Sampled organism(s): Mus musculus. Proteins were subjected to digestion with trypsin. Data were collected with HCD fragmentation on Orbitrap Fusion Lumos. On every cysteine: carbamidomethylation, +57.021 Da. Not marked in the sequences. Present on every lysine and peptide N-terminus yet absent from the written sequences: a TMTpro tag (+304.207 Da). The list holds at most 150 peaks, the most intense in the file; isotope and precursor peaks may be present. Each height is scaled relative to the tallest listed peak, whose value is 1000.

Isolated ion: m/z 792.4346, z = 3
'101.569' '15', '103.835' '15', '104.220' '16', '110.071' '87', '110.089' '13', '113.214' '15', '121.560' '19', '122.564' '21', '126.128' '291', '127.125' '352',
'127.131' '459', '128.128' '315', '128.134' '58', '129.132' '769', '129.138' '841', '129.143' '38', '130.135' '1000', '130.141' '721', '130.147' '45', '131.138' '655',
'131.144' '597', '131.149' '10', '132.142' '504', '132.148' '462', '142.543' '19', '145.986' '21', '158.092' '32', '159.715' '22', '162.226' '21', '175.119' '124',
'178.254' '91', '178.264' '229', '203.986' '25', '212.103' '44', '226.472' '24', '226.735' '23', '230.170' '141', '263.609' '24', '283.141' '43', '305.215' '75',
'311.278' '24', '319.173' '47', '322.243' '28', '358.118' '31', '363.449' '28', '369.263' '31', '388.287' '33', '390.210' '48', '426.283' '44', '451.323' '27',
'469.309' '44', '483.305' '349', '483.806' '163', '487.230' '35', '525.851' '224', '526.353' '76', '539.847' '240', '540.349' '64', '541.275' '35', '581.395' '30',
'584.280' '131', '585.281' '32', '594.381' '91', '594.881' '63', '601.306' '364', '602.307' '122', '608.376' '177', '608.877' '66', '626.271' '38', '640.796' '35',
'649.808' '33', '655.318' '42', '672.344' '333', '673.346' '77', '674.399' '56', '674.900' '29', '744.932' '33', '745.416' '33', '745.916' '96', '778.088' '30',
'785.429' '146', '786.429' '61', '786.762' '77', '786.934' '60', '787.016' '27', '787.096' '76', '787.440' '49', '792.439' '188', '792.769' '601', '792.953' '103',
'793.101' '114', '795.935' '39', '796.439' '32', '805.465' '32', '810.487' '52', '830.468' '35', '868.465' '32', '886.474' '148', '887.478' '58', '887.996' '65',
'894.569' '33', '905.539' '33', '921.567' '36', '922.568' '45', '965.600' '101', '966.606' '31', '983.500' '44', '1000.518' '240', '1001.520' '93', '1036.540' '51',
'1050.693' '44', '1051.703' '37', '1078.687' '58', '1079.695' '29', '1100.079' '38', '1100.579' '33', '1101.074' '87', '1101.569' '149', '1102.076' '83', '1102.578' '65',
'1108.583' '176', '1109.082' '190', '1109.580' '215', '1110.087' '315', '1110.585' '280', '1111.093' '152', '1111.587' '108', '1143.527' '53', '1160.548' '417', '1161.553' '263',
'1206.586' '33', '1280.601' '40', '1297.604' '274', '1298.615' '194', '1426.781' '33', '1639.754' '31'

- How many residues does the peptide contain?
  16 residues long.

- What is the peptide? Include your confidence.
  KNNIHCNTIAPNAGSR
P(correct): 99%

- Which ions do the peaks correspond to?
  110.071 = immonium H; 126.128 = reporter ion; 127.125 = reporter ion; 127.131 = reporter ion; 128.128 = reporter ion; 128.134 = reporter ion; 129.132 = reporter ion; 129.138 = reporter ion; 129.143 = reporter ion; 130.135 = reporter ion; 130.141 = reporter ion; 130.147 = reporter ion; 131.138 = reporter ion; 131.144 = reporter ion; 131.149 = reporter ion; 132.142 = reporter ion; 132.148 = reporter ion; 158.092 = y1-17; 175.119 = y1; 212.103 = internal PN; 283.141 = internal APN; 305.215 = tag ion; 319.173 = y3; 369.263 = b1^2; 390.210 = y4; 426.283 = b2^2; 483.305 = b3^2; 483.806 = b3^2 13C; 487.230 = y5-17; 539.847 = b4^2; 540.349 = b4^2 13C; 584.280 = y6-17; 585.281 = y6-17 13C; 601.306 = y6; 602.307 = y6 13C; 608.376 = b5^2; 608.877 = b5^2 13C; 640.796 = y12-17^2; 655.318 = y7-17; 672.344 = y7; 673.346 = y7 13C; 745.416 = b7^2; 785.429 = y8; 786.429 = y8 13C; 792.439 = parent^3; 795.935 = b8^2; 796.439 = b8^2 13C; 868.465 = y9-18; 886.474 = y9; 887.478 = y9 13C; 887.996 = b10^2; 965.600 = b3; 966.606 = b3 13C; 983.500 = y10-17; 1000.518 = y10; 1001.520 = y10 13C; 1050.693 = a4; 1051.703 = a4 13C; 1078.687 = b4; 1079.695 = b4 13C; 1143.527 = y11-17; 1160.548 = y11; 1161.553 = y11 13C; 1297.604 = y12; 1298.615 = y12 13C